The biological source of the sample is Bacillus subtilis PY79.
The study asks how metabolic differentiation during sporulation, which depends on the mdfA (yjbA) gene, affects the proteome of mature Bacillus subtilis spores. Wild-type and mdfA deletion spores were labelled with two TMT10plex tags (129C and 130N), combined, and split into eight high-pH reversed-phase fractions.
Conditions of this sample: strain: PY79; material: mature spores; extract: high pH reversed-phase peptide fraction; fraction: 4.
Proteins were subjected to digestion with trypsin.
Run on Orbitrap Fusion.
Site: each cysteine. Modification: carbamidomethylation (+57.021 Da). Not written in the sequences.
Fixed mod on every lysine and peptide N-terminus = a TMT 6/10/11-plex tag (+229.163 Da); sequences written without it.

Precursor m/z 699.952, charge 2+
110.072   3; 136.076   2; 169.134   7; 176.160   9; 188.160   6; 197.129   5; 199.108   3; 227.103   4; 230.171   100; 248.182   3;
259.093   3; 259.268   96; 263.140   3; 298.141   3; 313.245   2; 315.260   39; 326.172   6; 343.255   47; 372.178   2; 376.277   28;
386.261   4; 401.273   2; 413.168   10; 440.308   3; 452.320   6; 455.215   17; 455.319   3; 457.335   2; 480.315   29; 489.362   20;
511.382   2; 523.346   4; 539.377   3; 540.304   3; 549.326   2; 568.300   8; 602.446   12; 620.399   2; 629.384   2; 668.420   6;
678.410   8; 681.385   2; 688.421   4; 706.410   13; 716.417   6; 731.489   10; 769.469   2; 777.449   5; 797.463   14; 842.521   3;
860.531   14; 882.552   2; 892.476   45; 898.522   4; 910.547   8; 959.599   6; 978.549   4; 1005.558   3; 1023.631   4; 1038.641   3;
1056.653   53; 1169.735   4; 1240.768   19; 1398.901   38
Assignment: LPVEEIIK, 0.99
Theoretical neutral mass: 1397.8899 Da
Intensity explained: 58%
Bond coverage: 7 of 7
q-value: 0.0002
Source protein: Uncharacterized protein YtfP (ytfP, Q795R8)
Position in protein: 56-63
Species: Bacillus subtilis
Observed mass: 1397.889 Da
Peak identities: intact tag 230.171 | a1+ 315.260 | internal-PVE 326.172 | b1+ 343.255 | internal-EEI 372.178 | y1+ 376.277 | b2+ 440.308 | internal-PVEE 455.215 | y2+ 489.362 | a3+ 511.382 | b3+ 539.377 | internal-PVEEI 568.300 | y3+ 602.446 | b4+ 668.420 | internal-PVEEII 681.385 | y4+ 731.489 | a5+ 769.469 | b5+ 797.463 | y5-H2O+ 842.521 | y5+ 860.531 | a6+ 882.552 | b6+ 910.547 | y6+ 959.599 | b7+ 1023.631 | y7-H2O+ 1038.641 | y7+ 1056.653 | p+ 1398.901